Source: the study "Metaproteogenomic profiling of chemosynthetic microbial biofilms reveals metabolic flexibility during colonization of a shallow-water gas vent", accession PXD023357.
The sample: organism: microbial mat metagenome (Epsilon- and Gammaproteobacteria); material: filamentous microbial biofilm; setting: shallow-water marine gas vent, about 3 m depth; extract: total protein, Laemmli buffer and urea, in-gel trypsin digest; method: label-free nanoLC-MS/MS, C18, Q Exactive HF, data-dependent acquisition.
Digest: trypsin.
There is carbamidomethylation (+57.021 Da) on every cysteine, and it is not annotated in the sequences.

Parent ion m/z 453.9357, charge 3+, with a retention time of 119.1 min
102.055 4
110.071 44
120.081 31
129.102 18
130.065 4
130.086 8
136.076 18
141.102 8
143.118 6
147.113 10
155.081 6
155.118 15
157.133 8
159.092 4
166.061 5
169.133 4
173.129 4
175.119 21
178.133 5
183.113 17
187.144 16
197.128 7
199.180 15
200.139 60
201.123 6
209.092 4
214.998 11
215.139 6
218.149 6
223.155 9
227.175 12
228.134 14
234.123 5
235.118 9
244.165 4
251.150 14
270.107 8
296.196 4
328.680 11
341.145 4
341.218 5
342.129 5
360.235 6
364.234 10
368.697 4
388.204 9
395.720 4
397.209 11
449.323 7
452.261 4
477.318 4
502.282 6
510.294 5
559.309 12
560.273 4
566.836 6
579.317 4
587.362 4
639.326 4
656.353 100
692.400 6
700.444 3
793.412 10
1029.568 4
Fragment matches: 175.12: y1 +R, 502.28: y4 +PVM, 656.35: y6 +PG, 328.68: y6++, 793.41: y7 +H, 397.21: y7++, 510.29: y9++ +IL, 566.84: y10++ +L, 228.13: b2 +NI, 341.22: b3 +L, 388.20: y3-NH3, 639.33: y6-NH3, 200.14: a2, 155.08: internal PG, 169.13: internal PV-CO, 197.13: internal PV, 199.18: internal IL-CO, 223.16: internal LH-CO, 227.18: internal IL, 235.12: internal HP, 251.15: internal LH, 364.23: internal ILH, 477.32: internal LILH, 110.07: immonium H
Leading candidate: NILILHPGPVMR
Certainty: toss-up
Close rivals: NILLLHPGPVMR (toss-up)
Neutral mass: 1358.785 Da